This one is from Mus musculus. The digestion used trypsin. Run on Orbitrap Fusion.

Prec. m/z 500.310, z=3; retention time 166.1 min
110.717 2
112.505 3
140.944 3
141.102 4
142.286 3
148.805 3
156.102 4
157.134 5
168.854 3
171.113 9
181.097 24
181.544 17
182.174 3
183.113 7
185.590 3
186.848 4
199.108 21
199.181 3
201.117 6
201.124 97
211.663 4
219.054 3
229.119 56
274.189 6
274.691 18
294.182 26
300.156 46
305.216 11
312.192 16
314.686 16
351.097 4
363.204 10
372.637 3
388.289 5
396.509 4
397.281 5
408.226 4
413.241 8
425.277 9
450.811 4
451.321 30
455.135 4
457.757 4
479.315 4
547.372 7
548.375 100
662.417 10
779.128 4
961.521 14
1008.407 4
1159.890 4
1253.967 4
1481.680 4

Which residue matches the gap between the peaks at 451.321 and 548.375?
The spacing of 97.054 matches proline (P), whose residue mass is 97.053.

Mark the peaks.
  548.375 y2
  201.124 a2
  229.119 b2
  300.156 b3
  451.321 y1
  294.182 internal-LPT-H2O
  181.097 internal-PT-H2O
  199.108 internal-PT
  274.691 y2 2+
  312.192 internal-LPT
  305.216 tag ion
  662.417 y3
  425.277 internal-LPTL
  171.113 internal-PT-CO
  413.241 b4

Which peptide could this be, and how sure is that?
DLALPTLLNPK[TMTpro]
Confidence: almost certain, 99%

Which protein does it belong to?
Mannosyl-oligosaccharide glucosidase (Mogs, Q80UM7), residues 563 to 573.

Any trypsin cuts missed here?
No.